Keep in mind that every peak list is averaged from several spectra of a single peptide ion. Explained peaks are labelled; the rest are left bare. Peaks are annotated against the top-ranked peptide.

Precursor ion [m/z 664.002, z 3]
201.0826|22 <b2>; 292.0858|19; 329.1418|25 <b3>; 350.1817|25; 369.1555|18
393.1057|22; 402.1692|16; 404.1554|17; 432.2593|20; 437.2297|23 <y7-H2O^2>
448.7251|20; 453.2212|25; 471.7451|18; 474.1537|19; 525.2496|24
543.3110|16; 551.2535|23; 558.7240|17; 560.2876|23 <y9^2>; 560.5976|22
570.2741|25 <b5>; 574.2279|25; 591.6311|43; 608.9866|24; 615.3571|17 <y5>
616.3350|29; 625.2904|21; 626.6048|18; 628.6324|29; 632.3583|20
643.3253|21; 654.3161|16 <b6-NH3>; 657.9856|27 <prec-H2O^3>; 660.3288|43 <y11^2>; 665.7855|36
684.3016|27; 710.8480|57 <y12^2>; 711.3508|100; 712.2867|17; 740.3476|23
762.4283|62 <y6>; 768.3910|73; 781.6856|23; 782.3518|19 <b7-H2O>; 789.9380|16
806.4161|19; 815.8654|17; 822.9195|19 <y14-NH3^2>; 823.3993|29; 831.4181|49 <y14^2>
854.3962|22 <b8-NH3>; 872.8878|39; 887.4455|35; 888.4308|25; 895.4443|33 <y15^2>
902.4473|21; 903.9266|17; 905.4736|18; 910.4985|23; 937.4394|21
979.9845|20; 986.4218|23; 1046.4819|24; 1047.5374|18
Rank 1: AEQQLTEALN(+0.98)EFGKPWK
Assignment confidence: 90%
PTMs: deamidation on N10
Molecular formula: C90H136N22O29
Theoretical neutral mass: 1988.9844 Da
Share of listed intensity explained: 28%
Order not fixed by the main ion series: A1-E2, Q4-L5, E7-A8, L9-E11, G13-K17

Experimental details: Source organism: Zea mays. Fragmentation by CID.